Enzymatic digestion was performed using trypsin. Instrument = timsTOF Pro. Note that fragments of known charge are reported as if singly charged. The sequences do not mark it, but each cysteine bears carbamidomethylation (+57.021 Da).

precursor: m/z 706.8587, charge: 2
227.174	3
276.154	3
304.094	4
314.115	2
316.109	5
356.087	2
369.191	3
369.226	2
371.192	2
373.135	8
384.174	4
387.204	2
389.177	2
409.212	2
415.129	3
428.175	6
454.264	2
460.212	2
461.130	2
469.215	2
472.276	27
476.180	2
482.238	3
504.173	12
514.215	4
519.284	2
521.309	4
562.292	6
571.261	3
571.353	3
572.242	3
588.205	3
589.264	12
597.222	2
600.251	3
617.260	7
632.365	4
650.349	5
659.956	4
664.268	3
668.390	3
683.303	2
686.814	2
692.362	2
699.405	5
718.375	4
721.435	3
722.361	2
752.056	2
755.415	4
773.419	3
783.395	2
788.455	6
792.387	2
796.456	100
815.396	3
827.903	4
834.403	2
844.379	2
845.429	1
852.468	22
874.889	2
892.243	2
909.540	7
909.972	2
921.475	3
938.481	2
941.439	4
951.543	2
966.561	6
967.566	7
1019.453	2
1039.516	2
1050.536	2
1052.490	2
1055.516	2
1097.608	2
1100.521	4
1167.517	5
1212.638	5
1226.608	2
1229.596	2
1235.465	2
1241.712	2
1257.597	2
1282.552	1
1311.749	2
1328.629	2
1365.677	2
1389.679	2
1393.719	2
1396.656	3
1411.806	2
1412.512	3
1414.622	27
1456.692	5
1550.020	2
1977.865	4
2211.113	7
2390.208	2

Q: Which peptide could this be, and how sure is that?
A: AEDMGIPQVPVEK (confidence 99%)

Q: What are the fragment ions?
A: {"276.15": "y2", "304.09": "internal DMG", "316.11": "b3", "454.26": "y4-H2O", "472.28": "y4", "476.18": "a5", "504.17": "b5", "521.31": "internal PQVPV", "571.35": "y5", "589.26": "a6", "617.26": "b6", "650.35": "internal PQVPVE", "699.41": "y6", "796.46": "y7", "909.54": "y8", "941.44": "b9", "966.56": "y9", "1097.61": "y10", "1212.64": "y11"}